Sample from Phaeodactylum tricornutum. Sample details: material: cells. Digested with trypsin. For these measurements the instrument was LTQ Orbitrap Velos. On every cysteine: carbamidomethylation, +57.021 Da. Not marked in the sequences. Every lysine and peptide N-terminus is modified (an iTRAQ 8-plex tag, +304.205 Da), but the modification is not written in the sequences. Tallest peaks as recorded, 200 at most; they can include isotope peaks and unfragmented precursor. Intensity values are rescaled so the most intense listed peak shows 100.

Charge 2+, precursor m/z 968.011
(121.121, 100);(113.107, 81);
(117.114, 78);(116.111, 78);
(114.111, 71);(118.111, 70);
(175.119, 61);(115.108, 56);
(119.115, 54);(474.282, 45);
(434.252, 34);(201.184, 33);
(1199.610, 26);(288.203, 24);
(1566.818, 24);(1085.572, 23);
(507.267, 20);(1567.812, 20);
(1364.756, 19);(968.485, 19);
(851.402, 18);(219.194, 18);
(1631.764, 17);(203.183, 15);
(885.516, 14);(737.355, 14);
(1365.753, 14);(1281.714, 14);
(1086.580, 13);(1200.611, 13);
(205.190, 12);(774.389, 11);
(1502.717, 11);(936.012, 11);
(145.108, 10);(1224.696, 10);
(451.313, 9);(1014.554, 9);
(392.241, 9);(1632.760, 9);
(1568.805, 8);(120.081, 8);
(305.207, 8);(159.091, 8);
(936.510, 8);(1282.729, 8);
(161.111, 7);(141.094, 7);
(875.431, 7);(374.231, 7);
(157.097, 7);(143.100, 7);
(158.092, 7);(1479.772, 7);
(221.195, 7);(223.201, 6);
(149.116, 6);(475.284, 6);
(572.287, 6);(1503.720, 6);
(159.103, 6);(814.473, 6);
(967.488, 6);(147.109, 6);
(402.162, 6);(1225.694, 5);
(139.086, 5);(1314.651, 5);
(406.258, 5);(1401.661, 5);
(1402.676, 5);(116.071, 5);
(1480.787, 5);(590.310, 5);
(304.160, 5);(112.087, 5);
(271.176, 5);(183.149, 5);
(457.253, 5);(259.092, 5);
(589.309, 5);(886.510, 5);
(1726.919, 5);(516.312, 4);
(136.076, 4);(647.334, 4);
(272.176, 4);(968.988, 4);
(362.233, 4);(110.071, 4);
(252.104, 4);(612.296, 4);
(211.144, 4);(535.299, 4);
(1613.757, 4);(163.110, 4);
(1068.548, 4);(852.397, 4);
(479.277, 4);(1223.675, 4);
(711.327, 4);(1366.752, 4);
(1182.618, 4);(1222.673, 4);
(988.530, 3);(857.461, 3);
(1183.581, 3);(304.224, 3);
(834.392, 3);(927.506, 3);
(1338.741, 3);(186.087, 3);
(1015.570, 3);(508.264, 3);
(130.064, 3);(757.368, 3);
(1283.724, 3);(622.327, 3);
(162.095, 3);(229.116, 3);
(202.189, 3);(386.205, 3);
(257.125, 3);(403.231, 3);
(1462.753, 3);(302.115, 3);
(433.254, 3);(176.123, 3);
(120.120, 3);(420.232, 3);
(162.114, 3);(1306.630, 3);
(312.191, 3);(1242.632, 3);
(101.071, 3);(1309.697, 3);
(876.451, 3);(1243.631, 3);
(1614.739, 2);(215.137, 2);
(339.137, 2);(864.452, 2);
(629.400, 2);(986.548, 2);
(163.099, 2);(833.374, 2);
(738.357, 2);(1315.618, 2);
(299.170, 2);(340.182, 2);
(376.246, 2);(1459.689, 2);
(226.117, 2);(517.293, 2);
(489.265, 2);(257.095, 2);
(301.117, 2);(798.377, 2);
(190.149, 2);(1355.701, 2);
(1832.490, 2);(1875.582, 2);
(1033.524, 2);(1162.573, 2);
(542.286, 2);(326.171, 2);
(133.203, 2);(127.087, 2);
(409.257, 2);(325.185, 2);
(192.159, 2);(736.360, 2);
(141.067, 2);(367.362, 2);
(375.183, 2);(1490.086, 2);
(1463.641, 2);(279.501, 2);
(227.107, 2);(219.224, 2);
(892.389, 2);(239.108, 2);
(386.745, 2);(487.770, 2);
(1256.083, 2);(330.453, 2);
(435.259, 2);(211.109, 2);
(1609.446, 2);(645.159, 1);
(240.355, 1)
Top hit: SDM(ox)GPLEAGQLLVER (almost certain, 99%)
Modified residues: oxidation on M3
Explained intensity: 52%
Backbone bonds with an ion: 12 of 14
Protein's organism: Phaeodactylum tricornutum
Precursor neutral mass: 1934.007 Da
Assigned peaks:
* 175.119 = y1 +R
* 304.160 = y2 +E
* 403.231 = y3 +V
* 516.312 = y4 +L
* 629.400 = y5 +L
* 814.473 = y7 +GQ
* 885.516 = y8 +A
* 1014.554 = y9 +E
* 1224.696 = y11 +PL
* 1281.714 = y12 +G
* 392.241 = b1 +S
* 507.267 = b2 +D
* 711.327 = b4 +M(ox)G
* 1306.630 = b10
* 158.092 = y1-17
* 386.205 = y3-17
* 434.252 = y8-18^2
* 1364.756 = y13-64
* 1479.772 = y14-64
* 489.265 = b2-18
* 590.310 = b3-64
* 857.461 = b6-64
* 1242.632 = b10-64
* 1355.701 = b11-64
* 479.277 = a2
* 936.012 = precursor-64^2
* 257.125 = AGQ internal
* 299.170 = GQL internal
* 302.115 = M(ox)GP internal
* 101.071 = imm. Q
* 112.087 = imm. R-17
* 113.107 = reporter
* 114.111 = reporter
* 115.108 = reporter
* 116.111 = reporter
* 117.114 = reporter
* 118.111 = reporter
* 119.115 = reporter
* 120.120 = reporter
* 121.121 = reporter
* 176.123 = y1+i
* 936.510 = precursor-64^2+i
* 1225.694 = y11+i
* 1243.631 = b10-64+i
* 1365.753 = y13-64+i
* 1366.752 = y13-64+2i
* 1480.787 = y14-64+i